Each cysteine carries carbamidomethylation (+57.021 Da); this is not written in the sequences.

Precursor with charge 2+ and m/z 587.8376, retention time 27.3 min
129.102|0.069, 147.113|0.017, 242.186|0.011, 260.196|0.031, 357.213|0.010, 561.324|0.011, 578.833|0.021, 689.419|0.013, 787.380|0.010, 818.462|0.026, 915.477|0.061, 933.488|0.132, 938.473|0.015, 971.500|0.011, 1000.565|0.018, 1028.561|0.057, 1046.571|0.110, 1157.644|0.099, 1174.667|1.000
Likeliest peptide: KIDEKTAELK
How sure: 99%
Alternative assignments: nothing close
Elemental formula: C51H91N13O18
Theoretical neutral mass: 1173.6605 Da
Precursor mass error: +0.1 ppm
Matched intensity: 92%
Bonds covered: 7 of 9
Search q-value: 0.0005
Source protein: Kinetochore protein Nuf2 (NUF2, Q9BZD4)
Residues: 447-456
Protein's organism: Homo sapiens
Order not shown by the fragments: T6-E8
Fragment ions: y1-H2O 129.10 | y1 147.11 | b2 242.19 | y2 260.20 | b3 357.21 | y5 561.32 | parent-H2O++ 578.83 | y6 689.42 | y7 818.46 | b8 915.48 | y8 933.49 | a9 1000.57 | b9 1028.56 | y9 1046.57 | parent 1174.67

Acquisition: Sample source (organism): Homo sapiens. Detergent lysis, W6/32 anti-HLA class I immunoprecipitation, acid elution, reversed-phase prefractionation pooled into two fractions (odd/even), nano-UPLC-MS/MS on Orbitrap Fusion Lumos, unspecific cleavage, label-free. Enzyme field: none; sample not digested. Instrument: Orbitrap Fusion Lumos.